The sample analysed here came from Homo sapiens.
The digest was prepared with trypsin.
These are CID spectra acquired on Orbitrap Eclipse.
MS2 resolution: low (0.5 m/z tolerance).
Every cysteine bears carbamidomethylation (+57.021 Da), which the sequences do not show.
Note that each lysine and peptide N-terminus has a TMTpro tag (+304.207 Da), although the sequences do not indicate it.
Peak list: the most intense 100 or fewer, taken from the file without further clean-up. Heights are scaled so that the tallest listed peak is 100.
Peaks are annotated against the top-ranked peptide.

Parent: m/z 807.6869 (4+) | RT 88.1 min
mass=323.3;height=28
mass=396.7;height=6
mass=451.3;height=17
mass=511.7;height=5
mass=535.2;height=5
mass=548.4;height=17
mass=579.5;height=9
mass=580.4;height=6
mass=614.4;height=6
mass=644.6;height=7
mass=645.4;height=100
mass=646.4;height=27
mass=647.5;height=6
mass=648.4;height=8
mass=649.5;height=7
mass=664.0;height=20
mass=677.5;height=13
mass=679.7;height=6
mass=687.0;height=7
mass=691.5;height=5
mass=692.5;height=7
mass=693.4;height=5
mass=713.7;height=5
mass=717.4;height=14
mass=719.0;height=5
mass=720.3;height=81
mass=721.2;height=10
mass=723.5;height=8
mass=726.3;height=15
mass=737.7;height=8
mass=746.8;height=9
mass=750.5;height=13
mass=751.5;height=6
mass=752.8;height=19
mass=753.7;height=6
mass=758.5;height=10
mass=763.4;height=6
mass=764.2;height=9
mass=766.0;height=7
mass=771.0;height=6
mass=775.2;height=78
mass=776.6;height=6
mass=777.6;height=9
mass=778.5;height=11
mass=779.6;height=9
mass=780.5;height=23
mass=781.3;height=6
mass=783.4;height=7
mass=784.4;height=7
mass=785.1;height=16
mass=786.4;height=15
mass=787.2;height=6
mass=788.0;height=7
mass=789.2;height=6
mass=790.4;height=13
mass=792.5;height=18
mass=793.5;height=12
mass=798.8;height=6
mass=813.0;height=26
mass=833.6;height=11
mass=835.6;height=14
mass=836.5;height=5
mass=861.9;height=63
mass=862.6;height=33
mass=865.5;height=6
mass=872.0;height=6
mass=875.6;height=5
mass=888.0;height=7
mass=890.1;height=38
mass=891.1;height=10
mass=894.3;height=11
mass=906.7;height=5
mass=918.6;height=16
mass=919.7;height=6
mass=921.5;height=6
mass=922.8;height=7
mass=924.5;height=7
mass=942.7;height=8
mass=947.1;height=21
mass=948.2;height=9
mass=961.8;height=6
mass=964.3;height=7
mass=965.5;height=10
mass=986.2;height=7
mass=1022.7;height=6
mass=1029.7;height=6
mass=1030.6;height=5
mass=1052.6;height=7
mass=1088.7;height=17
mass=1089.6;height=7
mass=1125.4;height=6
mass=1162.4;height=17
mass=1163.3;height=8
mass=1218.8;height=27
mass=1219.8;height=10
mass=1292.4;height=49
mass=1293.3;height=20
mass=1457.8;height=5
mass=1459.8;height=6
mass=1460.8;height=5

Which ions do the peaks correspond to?
451.3  y1
548.4  y2
645.4  y3
646.4  y3 13C
664.0  b9^2
786.4  b4-H2O
787.2  b4-H2O 13C
792.5  y4
793.5  y4 13C
833.6  b12^2
890.1  b13^2
918.6  b14^2
942.7  y15-H2O^2
947.1  b15^2
1052.6  y6
1088.7  b18^2
1162.4  b19^2
1218.8  b20^2
1292.4  b21^2

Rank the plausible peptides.
THTCPPCPAPELLGGPSVFLFPPK (99%)